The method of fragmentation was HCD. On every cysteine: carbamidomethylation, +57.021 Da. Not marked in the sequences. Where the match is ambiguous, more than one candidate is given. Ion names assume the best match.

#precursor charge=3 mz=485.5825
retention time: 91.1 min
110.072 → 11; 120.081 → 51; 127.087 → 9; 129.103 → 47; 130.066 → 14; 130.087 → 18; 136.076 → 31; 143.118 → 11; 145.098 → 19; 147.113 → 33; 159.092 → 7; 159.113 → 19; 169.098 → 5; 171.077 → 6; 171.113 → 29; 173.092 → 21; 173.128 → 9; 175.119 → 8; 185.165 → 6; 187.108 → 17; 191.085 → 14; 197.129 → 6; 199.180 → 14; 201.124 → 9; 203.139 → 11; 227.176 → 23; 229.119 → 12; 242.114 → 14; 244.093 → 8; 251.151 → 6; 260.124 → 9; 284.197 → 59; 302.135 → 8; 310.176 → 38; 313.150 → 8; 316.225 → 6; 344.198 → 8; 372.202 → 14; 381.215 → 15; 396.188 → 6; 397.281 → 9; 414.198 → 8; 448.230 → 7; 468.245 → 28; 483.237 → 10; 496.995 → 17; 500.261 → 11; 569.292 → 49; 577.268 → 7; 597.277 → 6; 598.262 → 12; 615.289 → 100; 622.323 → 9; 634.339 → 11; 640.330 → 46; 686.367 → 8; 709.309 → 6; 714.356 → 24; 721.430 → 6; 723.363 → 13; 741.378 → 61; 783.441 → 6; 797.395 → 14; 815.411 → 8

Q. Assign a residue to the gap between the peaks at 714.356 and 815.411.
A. The gap is 101.055, which matches threonine (T), residue mass 101.048.

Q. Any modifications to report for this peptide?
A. No modification to report.

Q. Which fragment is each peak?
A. y1+ (147.11) | y2+ (310.18) | y3+ (381.22) | y4+ (468.25) | y5+ (569.29) | y6+ (640.33) | y7+ (741.38) | b3+ (372.20) | b4+ (500.26) | b5+ (615.29) | b6+ (714.36) | b7+ (815.41) | y1-H2O+ (129.10) | y1-NH3+ (130.09) | y6-H2O+ (622.32) | y7-H2O+ (723.36) | b2-NH3+ (169.10) | b4-NH3+ (483.24) | b5-H2O+ (597.28) | b5-NH3+ (598.26) | b7-H2O+ (797.40) | a6+ (686.37) | int(TA-CO) (145.10) | int(TA) (173.09) | int(VT-CO) (173.13) | int(VT) (201.12) | int(ATS-H2O) (242.11) | int(QD) (244.09) | int(ATS) (260.12) | imm. Y (136.08) | imm. W (159.09)

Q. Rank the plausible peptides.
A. KGWQDVTATSAYK
Probability: 99%
Could also be: none in contention

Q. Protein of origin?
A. Tumor protein D52 (TPD52, P55327), residues 125 to 137.

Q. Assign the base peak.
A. Identity of m/z 615.289: b5+ - the first 5 residues (KGWQD), charge 1+.